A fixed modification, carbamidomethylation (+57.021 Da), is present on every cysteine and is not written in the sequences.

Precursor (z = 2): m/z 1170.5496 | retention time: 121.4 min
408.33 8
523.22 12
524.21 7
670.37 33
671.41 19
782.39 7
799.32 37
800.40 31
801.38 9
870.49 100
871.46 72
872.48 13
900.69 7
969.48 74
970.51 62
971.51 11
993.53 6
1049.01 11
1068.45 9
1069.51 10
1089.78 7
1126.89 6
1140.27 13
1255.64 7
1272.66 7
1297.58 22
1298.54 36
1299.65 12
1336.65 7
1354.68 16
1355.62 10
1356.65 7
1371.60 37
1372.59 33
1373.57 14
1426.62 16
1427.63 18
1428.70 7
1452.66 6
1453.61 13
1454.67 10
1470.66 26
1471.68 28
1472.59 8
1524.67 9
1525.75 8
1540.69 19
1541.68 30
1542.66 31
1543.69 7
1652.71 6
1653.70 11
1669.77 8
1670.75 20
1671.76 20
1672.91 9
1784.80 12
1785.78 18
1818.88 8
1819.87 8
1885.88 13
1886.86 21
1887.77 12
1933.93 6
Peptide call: ILEVTDENEDNVVAEFDNFK (99%)
Molecular formula: C102H154N24O39
Precursor error: +1.8 ppm
Share of listed intensity explained: 62%
Order not shown by the fragments: I1-V4, D10-N11, N18-K20
Annotation:
408.33,y3
523.22,y4
670.37,y5
799.32,y6
870.49,y7
871.46,y7 isotope
969.48,y8
1068.45,y9
1255.64,b11-NH3
1272.66,b11
1297.58,y11
1371.60,b12
1372.59,b12 isotope
1426.62,y12
1452.66,b13-H2O
1453.61,b13-NH3
1454.67,b13-NH3 isotope
1470.66,b13
1471.68,b13 isotope
1524.67,b14-NH3
1525.75,b14-NH3 isotope
1540.69,y13
1541.68,b14
1542.66,b14 isotope
1653.70,b15-NH3
1669.77,y14
1670.75,b15
1671.76,b15 isotope
1784.80,y15
1885.88,y16

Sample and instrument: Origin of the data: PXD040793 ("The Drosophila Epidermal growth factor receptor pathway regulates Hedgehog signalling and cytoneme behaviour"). The sample material stems from Drosophila melanogaster. The sample: material: whole larvae; genotype: act-Gal4, Gal80ts > UAS-Ihog-RFP; treatment: RFP-Trap pull-down of Ihog-RFP; time: 18 h transgene expression; extract: RFP-Trap immunoprecipitate. The peptides result from digestion with trypsin. Instrument: LTQ Orbitrap Velos (fragmentation by CID). The fragment scans are low resolution (about ±0.5 m/z).